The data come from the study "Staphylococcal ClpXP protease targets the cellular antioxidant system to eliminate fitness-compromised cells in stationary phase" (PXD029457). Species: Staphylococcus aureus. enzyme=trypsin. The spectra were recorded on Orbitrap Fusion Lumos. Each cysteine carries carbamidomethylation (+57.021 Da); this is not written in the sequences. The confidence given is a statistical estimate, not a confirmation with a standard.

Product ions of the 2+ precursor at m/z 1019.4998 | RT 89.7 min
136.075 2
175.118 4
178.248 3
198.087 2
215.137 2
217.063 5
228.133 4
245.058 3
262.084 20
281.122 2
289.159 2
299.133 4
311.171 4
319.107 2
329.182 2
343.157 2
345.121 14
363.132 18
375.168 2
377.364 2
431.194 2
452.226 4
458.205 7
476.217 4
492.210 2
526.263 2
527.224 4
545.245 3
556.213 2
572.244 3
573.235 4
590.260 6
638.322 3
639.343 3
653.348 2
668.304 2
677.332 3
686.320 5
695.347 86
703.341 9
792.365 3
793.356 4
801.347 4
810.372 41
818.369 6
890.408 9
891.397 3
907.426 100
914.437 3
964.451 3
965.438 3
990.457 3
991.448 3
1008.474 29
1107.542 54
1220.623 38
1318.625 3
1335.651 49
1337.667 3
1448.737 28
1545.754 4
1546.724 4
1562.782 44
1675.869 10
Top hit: M[Oxidation]NTLNLDIVTPN[Deamidated]GSVYNR
Conf.: near certain, 98%
Lower-ranked matches: none
Mods: oxidation on M1 and deamidation on N12 | Mass error: +0.7 ppm | Explained intensity: 92% | Cleavages seen: 15 of 17 | Taxon: Staphylococcus aureus | Observed mass: 2036.985 Da | Residues whose order the peaks leave open: M1-N2, S14-V15
Fragment matches: y1 (175.118), y2 (289.159), y3 (452.226), y5 (638.322), y6 (695.347), y7 (810.372), y8 (907.426), y9 (1008.474), y10 (1107.542), y11 (1220.623), y12 (1335.651), y13 (1448.737), y14 (1562.782), y15 (1675.869), b2 (262.084), b3 (363.132), b4 (476.217), b5 (590.260), b6 (703.341), b7 (818.369), y6-H2O (677.332), y7-H2O (792.365), y8-NH3 (890.408), y9-H2O (990.457), y9-NH3 (991.448), y12-NH3 (1318.625), y14-NH3 (1545.754), b2-CH4SO (198.087), b2-NH3 (245.058), b3-CH4SO (299.133), b3-H2O (345.121), b4-H2O (458.205), b5-CH4SO (526.263), b5-H2O (572.244), b5-NH3 (573.235), b6-CH4SO (639.343), b6-NH3 (686.320), b7-NH3 (801.347), b8-NH3 (914.437), TL internal (215.137), LN internal (228.133), NTL-H2O internal (311.171), NTL internal (329.182), imm. Y (136.075)